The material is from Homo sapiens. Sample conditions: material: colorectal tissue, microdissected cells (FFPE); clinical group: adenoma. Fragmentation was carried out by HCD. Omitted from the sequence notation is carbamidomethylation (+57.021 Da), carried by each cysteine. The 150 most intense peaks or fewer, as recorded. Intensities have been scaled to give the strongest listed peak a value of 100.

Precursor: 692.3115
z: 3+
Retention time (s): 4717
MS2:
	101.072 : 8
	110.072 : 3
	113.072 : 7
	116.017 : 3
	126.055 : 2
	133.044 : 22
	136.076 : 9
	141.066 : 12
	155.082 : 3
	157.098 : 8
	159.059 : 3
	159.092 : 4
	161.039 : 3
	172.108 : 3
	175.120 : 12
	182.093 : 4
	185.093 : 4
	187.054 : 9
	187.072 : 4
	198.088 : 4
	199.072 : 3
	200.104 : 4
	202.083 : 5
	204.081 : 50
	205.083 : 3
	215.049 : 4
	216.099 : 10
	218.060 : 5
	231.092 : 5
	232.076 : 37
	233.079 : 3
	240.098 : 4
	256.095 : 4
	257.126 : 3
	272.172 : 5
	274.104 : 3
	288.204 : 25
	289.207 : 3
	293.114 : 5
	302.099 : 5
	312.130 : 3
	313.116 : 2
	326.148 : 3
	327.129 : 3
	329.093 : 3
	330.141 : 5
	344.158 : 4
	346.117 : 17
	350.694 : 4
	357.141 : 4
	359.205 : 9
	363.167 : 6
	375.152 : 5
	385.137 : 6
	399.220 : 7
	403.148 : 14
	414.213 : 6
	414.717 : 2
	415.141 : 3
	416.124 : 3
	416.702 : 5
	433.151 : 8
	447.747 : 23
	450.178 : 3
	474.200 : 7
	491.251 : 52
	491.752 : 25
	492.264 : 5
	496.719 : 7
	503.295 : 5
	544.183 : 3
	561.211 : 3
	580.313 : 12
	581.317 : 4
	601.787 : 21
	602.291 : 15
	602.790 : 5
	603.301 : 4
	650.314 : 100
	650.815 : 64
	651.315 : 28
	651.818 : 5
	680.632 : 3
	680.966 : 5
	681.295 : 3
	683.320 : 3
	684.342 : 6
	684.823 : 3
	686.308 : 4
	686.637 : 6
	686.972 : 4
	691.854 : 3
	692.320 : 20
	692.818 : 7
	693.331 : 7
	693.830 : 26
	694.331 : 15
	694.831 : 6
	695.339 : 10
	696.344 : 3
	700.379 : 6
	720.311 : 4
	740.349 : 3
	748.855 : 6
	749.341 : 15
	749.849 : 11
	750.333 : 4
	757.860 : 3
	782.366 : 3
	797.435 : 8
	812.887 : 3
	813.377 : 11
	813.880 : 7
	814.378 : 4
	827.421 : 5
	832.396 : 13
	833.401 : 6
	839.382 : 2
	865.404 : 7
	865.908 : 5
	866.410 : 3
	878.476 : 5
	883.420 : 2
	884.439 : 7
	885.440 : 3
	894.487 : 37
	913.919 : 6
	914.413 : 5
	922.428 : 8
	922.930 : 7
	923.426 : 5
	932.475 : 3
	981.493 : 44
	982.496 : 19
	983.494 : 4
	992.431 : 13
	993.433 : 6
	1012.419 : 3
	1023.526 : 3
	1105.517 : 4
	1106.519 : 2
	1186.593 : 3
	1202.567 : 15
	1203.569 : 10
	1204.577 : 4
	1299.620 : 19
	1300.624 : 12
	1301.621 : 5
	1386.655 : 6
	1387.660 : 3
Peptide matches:
  CANSQQSPPLCHDYELR: confident
Elemental formula: C85H131N27O30S2
Calculated mass: 2073.8997 Da
Intensity explained: 57%
Bond coverage: 13 of 16
From protein: Mucin-5B (MUC5B, Q9HC84)
Precursor neutral mass: 2073.913 Da
Interpreted peaks:
101.072: imm Q
110.072: imm H
133.044: a1
136.076: imm Y
157.098: int SP-CO
175.120: y1
185.093: int SP
198.088: int SQ-H2O
202.083: int NS
204.081: a2
205.083: a2 iso1
216.099: int SQ
232.076: b2
233.079: b2 iso1
257.126: int QQ
288.204: y2
289.207: y2 iso1
293.114: int YE
312.130: int NSQ-H2O
326.148: int SQQ-H2O
329.093: b3-NH3
330.141: int NSQ
344.158: int SQQ
346.117: b3
415.141: b4-H2O
416.124: b4-NH3
416.702: y6^2+
433.151: b4
496.719: y7^2+
544.183: b5-NH3
561.211: b5
580.313: y4
581.317: y4 iso1
601.787: y9^2+
602.291: y9^2+ iso1
602.790: y9^2+ iso2
650.314: y10^2+
650.815: y10^2+ iso1
651.315: y10^2+ iso2
651.818: y10^2+ iso3
684.823: y11-H2O^2+
686.308: parent-H2O^3+
686.637: parent-NH3^3+
686.972: parent-NH3^3+ iso1
720.311: int PPLCHD
748.855: y12-H2O^2+
749.341: y12-NH3^2+
749.849: y12-NH3^2+ iso1
757.860: y12^2+
812.887: y13-H2O^2+
813.377: y13-NH3^2+
813.880: y13-NH3^2+ iso1
814.378: y13-NH3^2+ iso2
832.396: y6
833.401: y6 iso1
865.404: y14^2+
865.908: y14^2+ iso1
866.410: y14^2+ iso2
913.919: y15-NH3^2+
922.428: y15^2+
922.930: y15^2+ iso1
923.426: y15^2+ iso2
992.431: y7
993.433: y7 iso1
1105.517: y8
1106.519: y8 iso1
1202.567: y9
1203.569: y9 iso1
1204.577: y9 iso2
1299.620: y10
1300.624: y10 iso1
1301.621: y10 iso2
1386.655: y11
1387.660: y11 iso1
Likely also present: TDGEPGPQGWSPR/2 at m/z 692.32, with y2 272.172, b3 274.104, y3 359.205, b4 403.148, y7 827.421, y8 884.439, y9 981.493